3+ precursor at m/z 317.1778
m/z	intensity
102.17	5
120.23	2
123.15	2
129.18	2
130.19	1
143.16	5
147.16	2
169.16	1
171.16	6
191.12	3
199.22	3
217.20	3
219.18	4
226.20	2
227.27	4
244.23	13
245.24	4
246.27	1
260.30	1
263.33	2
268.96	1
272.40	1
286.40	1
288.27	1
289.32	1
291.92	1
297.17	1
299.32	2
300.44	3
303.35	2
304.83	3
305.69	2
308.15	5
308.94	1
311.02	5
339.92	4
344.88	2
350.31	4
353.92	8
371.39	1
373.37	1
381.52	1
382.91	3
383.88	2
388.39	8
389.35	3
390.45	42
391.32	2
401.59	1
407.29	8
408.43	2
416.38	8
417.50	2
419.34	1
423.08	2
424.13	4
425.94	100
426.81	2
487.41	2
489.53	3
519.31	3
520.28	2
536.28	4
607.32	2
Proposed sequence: VAFMKEPK, probability 90%
Calculated monoisotopic mass: 948.5103 Da
Error: +1.4 ppm
Matched intensity: 51%
Residues the ladder does not order: F3-E6, P7-K8
Identified fragments:
y7++ 425.94
y6++ 390.45
y2 244.23
b2 171.16
a2 143.16

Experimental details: Taxon: Magallana gigas. Conditions of this sample: material: gill mitochondria; extract: phosphoprotein-enriched mitochondrial proteins. The proteins underwent trypsin digestion. Fragmentation used: CID. Fragment tolerance: 0.5 m/z.